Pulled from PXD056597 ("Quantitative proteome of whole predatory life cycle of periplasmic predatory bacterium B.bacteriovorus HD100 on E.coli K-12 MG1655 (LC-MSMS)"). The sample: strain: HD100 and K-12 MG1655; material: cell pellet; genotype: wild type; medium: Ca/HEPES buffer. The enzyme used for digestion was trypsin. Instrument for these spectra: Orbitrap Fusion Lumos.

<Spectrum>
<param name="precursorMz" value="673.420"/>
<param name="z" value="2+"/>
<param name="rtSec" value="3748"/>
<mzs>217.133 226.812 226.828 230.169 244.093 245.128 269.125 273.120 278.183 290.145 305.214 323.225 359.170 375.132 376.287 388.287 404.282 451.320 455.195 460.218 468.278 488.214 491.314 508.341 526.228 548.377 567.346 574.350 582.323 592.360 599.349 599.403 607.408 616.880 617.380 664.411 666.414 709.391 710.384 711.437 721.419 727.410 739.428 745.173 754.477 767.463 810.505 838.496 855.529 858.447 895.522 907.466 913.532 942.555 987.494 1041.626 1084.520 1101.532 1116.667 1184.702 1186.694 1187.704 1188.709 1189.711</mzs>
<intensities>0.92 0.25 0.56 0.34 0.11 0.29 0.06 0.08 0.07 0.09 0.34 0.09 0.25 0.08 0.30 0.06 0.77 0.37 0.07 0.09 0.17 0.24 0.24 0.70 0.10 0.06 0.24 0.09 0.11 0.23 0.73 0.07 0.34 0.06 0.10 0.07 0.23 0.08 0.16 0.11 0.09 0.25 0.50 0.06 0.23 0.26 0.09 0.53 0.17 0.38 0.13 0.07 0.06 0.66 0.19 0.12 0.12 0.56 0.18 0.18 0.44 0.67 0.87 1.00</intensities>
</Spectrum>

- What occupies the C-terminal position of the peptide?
  K (lysine).

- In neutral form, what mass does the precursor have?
  First m/z − 1.00728, then × 2: 1344.825 Da.

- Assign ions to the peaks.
  intact tag 305.214
a1 376.287
b1 404.282
y1 451.320
b2 491.314
y2 508.341
b3-H2O 574.350
b3 592.360
y3 607.408
prec-H2O++ 664.411
a4 711.437
b4-H2O 721.419
b4 739.428
y4 754.477
a5 810.505
b5 838.496
y5 855.529
b6 895.522
y6 942.555

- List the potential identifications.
    [+304.2071]-VSTFVGK[+304.2071] 99%

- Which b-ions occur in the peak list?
  b1, b2, b3, b4, b5 and b6.